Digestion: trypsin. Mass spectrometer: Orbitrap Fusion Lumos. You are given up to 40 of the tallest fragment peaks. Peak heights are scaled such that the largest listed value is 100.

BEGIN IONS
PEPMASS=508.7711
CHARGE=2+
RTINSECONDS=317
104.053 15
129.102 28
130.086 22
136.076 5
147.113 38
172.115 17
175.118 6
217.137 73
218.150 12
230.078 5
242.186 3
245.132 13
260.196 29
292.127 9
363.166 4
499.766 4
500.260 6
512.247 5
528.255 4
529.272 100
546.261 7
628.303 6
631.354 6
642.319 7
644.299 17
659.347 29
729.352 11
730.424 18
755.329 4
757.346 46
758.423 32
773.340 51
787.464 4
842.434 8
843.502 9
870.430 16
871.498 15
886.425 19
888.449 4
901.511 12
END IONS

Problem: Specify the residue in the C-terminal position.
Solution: Lysine, i.e. K.

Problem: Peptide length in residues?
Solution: Number of residues: 8.

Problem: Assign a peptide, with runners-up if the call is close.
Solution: DNLREELK [near certain]

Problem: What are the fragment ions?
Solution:
ion	m/z
y1-H2O	129.102
y1-NH3	130.086
y1	147.113
b2	230.078
y2-H2O	242.186
y2	260.196
prec-H2O++	499.766
prec-NH3++	500.260
b5	628.303
a6	729.352
b6	757.346
y6	787.464
a7	842.434
b7	870.430
y7	901.511
Probably mixed in: MLEDPQER [z=2] - y1 175.118, b2 245.132, y4 529.272, y5 644.299, y6 773.340, y7 886.425